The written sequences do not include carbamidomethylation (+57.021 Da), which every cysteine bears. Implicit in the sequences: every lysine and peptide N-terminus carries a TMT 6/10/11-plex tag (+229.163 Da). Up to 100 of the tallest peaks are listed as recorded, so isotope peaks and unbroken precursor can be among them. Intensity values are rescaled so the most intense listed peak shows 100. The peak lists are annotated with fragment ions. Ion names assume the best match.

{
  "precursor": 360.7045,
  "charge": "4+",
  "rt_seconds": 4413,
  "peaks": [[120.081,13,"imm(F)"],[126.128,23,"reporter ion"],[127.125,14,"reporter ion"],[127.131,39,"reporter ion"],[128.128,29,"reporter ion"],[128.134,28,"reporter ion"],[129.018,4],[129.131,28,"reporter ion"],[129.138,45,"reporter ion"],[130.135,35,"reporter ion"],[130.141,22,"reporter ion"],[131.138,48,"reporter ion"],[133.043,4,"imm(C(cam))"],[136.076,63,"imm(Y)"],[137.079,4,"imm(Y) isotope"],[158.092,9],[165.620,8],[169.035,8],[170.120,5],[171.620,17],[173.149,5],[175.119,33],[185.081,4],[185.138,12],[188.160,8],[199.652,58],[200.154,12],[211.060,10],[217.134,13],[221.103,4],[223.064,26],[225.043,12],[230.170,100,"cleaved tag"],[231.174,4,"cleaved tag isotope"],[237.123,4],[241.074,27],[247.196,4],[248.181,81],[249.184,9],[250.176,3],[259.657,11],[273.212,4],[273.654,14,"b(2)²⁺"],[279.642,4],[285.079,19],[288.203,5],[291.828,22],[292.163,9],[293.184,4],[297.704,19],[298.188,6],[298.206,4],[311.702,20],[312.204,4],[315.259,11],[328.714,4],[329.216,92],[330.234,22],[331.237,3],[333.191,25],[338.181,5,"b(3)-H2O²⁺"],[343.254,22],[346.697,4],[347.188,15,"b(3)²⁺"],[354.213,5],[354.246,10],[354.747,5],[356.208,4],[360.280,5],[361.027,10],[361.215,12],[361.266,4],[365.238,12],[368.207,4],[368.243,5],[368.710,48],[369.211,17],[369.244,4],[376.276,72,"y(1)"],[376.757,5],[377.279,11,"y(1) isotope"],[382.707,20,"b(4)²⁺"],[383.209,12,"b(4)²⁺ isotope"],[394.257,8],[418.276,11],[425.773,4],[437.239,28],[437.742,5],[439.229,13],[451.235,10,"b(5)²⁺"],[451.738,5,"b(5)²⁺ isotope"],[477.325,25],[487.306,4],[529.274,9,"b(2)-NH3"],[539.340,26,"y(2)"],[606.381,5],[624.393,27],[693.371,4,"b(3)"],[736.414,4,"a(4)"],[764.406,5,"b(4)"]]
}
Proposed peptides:
* RCFAHYK (0.99)
PTMs: only the fixed ones; Chemical formula: C60[13C]8H104N16[15N]2O14S; Calculated mass: 1438.7909 Da; Error: -1.4 ppm; Share of listed intensity explained: 42%; Bonds covered: 5 of 6; Protein: DnaJ homolog subfamily C member 3 (DNAJC3, Q13217); Observed mass: 1438.789 Da

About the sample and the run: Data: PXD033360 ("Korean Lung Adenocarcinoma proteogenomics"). Organism(s): Homo sapiens. Peptides were produced with trypsin as the protease. Instrument: Q Exactive (fragmentation by HCD).